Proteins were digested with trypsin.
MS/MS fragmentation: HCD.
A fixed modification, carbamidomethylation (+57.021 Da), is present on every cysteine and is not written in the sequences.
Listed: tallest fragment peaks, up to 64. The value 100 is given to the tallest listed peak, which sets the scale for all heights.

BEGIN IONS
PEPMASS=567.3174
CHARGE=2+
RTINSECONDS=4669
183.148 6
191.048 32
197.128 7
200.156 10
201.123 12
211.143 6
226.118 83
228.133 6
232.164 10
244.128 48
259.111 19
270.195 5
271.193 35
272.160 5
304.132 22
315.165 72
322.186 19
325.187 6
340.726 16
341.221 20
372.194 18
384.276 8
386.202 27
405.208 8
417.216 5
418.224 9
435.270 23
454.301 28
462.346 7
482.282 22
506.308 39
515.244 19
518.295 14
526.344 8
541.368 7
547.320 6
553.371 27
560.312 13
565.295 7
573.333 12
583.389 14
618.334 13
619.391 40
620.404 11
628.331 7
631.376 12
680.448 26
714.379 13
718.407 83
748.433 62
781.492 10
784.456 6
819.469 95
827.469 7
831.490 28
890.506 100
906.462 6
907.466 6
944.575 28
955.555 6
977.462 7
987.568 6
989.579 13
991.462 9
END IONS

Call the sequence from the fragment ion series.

The neutral mass calculated from the precursor m/z 567.3174 and charge 2+ is 1132.620 Da.

Starting from water plus a proton (19.018), the y series reads from the C-terminus:
y2 322.186: +303.168 = a gap, perhaps F + R
y3 435.270: +113.084 = L/I
y4 506.308: +71.038 = A
y5 619.391: +113.083 = L/I
y6 748.433: +129.042 = E
y7 819.469: +71.036 = A
y8 890.506: +71.037 = A
y9 989.579: +99.073 = V
Going from the last y ion to the whole peptide (MH+): 144.05 = a gap, perhaps G + S

b ladder, read from the N-terminal end, beginning with a proton (1.007):
b2 244.128: +243.121 = a gap, perhaps D + K, or G + W, or R + S
b3 315.165: +71.037 = A
b4 386.202: +71.037 = A
b5 515.244: +129.042 = E
b6 628.331: +113.087 = L/I

What the steps support is (144.05 Da)VAAELAL(303.168 Da); they leave the rest open. Mass does not tell L from I, so L stands for either.

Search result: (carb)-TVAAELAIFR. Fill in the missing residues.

(carb)-T accounts for the 144.05 gap (calc. 144.053).
FR accounts for the 303.168 gap (calc. 303.170).
Peptide mass: 1132.624 Da (calculated).

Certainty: 0.99
Peak assignments: {"b(2)-H2O": 226.118, "b(2)": 244.128, "b(3)": 315.165, "y(2)": 322.186, "b(4)": 386.202, "y(3)": 435.270, "y(4)": 506.308, "b(5)": 515.244, "y(5)": 619.391, "b(6)": 628.331, "y(6)": 748.433, "y(7)": 819.469, "y(8)": 890.506, "y(9)": 989.579}